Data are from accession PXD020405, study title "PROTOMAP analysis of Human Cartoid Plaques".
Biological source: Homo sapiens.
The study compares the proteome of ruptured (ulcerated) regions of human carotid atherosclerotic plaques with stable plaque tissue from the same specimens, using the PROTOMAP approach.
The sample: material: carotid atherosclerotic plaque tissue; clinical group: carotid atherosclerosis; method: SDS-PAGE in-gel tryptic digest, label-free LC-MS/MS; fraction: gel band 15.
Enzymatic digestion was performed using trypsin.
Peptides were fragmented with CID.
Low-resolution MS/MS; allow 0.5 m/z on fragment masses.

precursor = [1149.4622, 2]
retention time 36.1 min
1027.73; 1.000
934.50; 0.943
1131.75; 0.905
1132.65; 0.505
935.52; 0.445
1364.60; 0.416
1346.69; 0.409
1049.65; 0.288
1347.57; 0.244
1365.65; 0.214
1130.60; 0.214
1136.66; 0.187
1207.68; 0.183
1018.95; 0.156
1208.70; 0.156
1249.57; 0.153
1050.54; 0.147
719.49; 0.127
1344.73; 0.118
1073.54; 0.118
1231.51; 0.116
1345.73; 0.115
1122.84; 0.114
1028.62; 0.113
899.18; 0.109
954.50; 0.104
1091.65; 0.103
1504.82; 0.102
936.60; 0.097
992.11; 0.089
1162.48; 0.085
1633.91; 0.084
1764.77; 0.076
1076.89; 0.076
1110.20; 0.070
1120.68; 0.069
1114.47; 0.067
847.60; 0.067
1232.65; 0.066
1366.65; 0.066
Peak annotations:
| m/z | ion |
|---|---|
| 719.49 | y8 |
| 847.60 | y9 |
| 899.18 | y17^2+ |
| 934.50 | y10 |
| 935.52 | y10 isotope |
| 954.50 | b8 |
| 992.11 | y19^2+ |
| 1027.73 | y20^2+ |
| 1049.65 | y11 |
| 1050.54 | y11 isotope |
| 1073.54 | b9-H2O |
| 1091.65 | b9 |
| 1136.66 | y12 |
| 1162.48 | b10 |
| 1207.68 | y13 |
| 1208.70 | y13 isotope |
| 1231.51 | b11-H2O |
| 1232.65 | b11-H2O isotope |
| 1249.57 | b11 |
| 1344.73 | y14 |
| 1345.73 | y14 isotope |
| 1364.60 | b12 |
| 1365.65 | b12 isotope |
| 1504.82 | y15 |
| 1633.91 | y16 |
| 1764.77 | b16 |
ID: EDAGEYEC(+57.02)HASN(+0.98)SQGQASASAK, 98%
Explained intensity: 64%
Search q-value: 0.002
From protein: Insulin-like growth factor-binding protein 7 (IGFBP7, Q16270)
Measured neutral mass: 2296.910 Da
Order not shown by the fragments: E1-D2, G4-E5, G15-Q16, A17-K22